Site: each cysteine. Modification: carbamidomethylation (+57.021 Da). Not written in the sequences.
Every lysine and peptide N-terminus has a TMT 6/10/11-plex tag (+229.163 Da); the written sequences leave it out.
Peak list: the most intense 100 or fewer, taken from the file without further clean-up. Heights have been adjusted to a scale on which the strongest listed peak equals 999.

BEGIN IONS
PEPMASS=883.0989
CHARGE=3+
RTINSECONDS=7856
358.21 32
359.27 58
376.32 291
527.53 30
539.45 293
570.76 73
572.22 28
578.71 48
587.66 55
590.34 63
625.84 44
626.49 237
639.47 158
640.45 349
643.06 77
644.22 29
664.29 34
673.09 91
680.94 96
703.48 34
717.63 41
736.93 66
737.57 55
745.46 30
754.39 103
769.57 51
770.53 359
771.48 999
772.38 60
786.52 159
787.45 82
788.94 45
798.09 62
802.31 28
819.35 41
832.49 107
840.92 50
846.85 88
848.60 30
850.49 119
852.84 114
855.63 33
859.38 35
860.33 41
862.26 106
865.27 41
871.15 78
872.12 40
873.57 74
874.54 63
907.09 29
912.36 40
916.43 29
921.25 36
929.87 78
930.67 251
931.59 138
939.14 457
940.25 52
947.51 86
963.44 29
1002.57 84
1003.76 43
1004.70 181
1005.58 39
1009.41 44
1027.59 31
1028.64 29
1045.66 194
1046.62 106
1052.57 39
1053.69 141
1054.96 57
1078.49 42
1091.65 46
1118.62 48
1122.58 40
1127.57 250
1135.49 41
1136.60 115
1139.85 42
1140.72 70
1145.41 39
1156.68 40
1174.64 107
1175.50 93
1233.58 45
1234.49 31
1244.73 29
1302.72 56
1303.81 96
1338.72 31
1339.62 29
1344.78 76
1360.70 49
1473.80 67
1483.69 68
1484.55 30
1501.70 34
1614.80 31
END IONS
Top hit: Q[+0.9840]PAIMPGQSYGLEDGSCSYK
Estimated probability: 80%
Runners-up: QPAIMPGQ[+0.9840]SYGLEDGSCSYK, probability 15%
Localization is not certain.
Observed mass: 2646.275 Da
Identified fragments for the first candidate: y1 at 376.32; y2 at 539.45; y3 at 626.49; y4 at 786.52; y5 at 873.57; y7 at 1045.66; y8 at 1174.64; y10 at 1344.78; y10++ at 673.09; y11++ at 754.39; y12++ at 798.09; y13++ at 862.26; y15++ at 939.14; y16++ at 1004.70; b1 at 359.27; b4 at 640.45; b5 at 771.48; b8 at 1053.69; b9 at 1140.72; b10 at 1303.81; b11 at 1360.70; b11++ at 680.94; b12 at 1473.80; b12++ at 737.57; y7-H2O at 1027.59; y8-H2O at 1156.68; b17-H2O++ at 1002.57; b19-H2O++ at 1127.57; b14-H2O++ or b6-H2O at 850.49; y6 or y15-NH3++ at 930.67; b5 isotope at 772.38; y4 isotope at 787.45; y7 isotope at 1046.62; y8 isotope at 1175.50

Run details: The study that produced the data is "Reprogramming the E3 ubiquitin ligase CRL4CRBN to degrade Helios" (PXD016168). Sample source (organism): Homo sapiens. Conditions of this sample: run type: fraction series; strain: Jurkat; material: cells; health: T-cell acute lymphoblastic leukemia cell line; time: 4 hours; tmt channels: vehicle (DMSO) x3, ALV1 1 µM, ALV2 1 µM; fraction: 20. Digest: trypsin. Tandem mass spectra were obtained on Orbitrap Fusion Lumos by means of CID fragmentation. Low-resolution MS/MS; allow 0.5 m/z on fragment masses.